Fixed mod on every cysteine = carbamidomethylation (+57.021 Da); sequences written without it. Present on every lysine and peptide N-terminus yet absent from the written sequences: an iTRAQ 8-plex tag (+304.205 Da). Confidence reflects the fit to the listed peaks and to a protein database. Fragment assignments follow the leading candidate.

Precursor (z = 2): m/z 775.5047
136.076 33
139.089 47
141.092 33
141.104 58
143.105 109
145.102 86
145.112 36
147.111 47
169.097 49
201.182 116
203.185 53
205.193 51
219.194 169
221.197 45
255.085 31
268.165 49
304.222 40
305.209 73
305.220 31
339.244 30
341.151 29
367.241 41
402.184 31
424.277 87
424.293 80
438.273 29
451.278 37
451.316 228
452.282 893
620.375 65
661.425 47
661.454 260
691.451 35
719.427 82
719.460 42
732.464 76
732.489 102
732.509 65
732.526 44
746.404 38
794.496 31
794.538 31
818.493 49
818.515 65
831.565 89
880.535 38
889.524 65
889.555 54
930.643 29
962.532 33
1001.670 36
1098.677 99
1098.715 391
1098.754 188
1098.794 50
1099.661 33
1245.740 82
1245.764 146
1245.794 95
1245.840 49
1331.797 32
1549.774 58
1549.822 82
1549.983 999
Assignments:
- internal-PAV, 268.165
- a1, 424.293
- internal-PAVVA, 438.273
- y1, 451.316
- b1, 452.282
- b3, 620.375
- y3, 661.454
- b4, 719.427
- y4, 732.489
- b5, 818.515
- y5, 831.565
- b6, 889.555
- y6, 930.643
- y7, 1001.670
- y8, 1098.715
- b8, 1099.661
Top hit: FPAVVAPIK 0.99
Mass error: +6.1 ppm; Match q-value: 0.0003

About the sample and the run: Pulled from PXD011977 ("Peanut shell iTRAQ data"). Biological source: Arachis hypogaea. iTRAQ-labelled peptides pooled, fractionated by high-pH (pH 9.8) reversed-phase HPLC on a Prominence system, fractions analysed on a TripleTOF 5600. Sample conditions: run type: fraction series; material: shell; extract: high-pH reversed-phase peptide fraction; itraq channels: mixed treatment conditions. Digestion protease: trypsin. Source instrument: TripleTOF 5600.